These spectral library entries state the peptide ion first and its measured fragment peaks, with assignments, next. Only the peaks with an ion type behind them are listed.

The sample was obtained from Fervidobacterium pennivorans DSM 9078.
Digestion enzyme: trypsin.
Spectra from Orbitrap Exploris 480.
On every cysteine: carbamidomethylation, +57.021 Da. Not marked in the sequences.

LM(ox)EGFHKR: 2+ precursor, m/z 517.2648
- 120.081 15 "imm F"
- 158.093 8 "y1-NH3"
- 175.119 100 "y1"
- 197.129 9 "b2-CH4SO"
- 303.216 6 "y2"
- 390.166 6 "b3"
- 428.726 10 "y7-CH4SO++"
- 440.272 6 "y3"
- 460.720 8 "y7++"
- 485.268 17 "precursor-CH4SO++"
- 644.366 14 "y5"
- 773.406 35 "y6"
- 856.444 8 "y7-CH4SO"
Reliability: 0.99

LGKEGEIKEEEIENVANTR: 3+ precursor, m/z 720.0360
- 175.119 13 "y1"
- 186.123 46 "internal GK"
- 215.140 8 "internal EI-CO"
- 242.187 7 "internal IK"
- 243.135 7 "internal EI"
- 276.168 7 "y2"
- 299.207 9 "b3"
- 316.115 9 "internal EGE"
- 390.208 20 "y3"
- 410.241 7 "b4-H2O"
- 428.251 28 "b4"
- 461.247 76 "y4"
- 557.293 16 "b10++"
- 560.316 33 "y5"
- 614.313 22 "b6"
- 621.814 17 "b11++"
- 656.346 9 "y6-H2O"
- 674.357 68 "y6"
- 678.361 8 "b12++"
- 678.866 9 "b12++ isotope"
- 714.367 15 "precursor-NH3+++"
- 716.359 17 "y12++"
- 727.398 17 "b7"
- 742.886 7 "b13++"
- 743.381 9 "b13++ isotope"
- 772.902 10 "y13++"
- 785.399 8 "y7-H2O"
- 786.377 10 "y7-NH3"
- 803.400 100 "y7"
- 865.934 19 "y15++"
- 916.483 40 "y8"
- 921.949 12 "y16-NH3++"
- 930.455 25 "y16++"
- 1023.010 15 "y18++"
- 1045.527 27 "y9"
- 1113.587 7 "b10"
- 1174.564 27 "y10"
- 1242.623 17 "b11"
- 1303.614 28 "y11"
- 1431.724 7 "y12"
Reliability: 0.99

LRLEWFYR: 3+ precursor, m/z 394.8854
- 120.081 96 "imm F"
- 136.075 23 "imm Y"
- 157.108 3 "y1-H2O"
- 158.094 7 "y1-NH3"
- 159.091 100 "imm W"
- 175.119 46 "y1"
- 243.131 9 "y3++"
- 253.166 35 "b2-NH3"
- 270.192 28 "b2"
- 283.144 12 "internal FY-CO"
- 311.140 3 "internal FY"
- 321.155 17 "y2-NH3"
- 327.655 6 "y4-NH3++"
- 338.182 85 "y2"
- 355.281 8 "a3"
- 366.249 9 "b3-NH3"
- 383.276 12 "b3"
- 399.236 4 "internal RLE"
- 468.224 5 "y3-NH3"
- 484.323 27 "a4"
- 485.250 82 "y3"
- 512.319 70 "b4"
- 535.283 7 "y7++"
- 670.404 13 "a5"
- 698.396 18 "b5"
Reliability: 0.99

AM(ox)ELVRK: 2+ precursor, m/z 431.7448
- 129.102 86 "y1-H2O"
- 130.087 17 "y1-NH3"
- 147.113 31 "y1"
- 155.082 40 "b2-CH4SO"
- 219.080 26 "b2"
- 284.124 9 "b3-CH4SO"
- 286.188 4 "y2-NH3"
- 303.215 10 "y2"
- 313.703 6 "y5-H2O++"
- 348.122 10 "b3"
- 364.227 29 "y6-CH4SO++"
- 396.226 22 "y6++"
- 399.746 51 "precursor-CH4SO++"
- 402.283 23 "y3"
- 515.367 36 "y4"
- 626.400 13 "y5-H2O"
- 644.410 100 "y5"
- 727.448 12 "y6-CH4SO"
Reliability: 0.99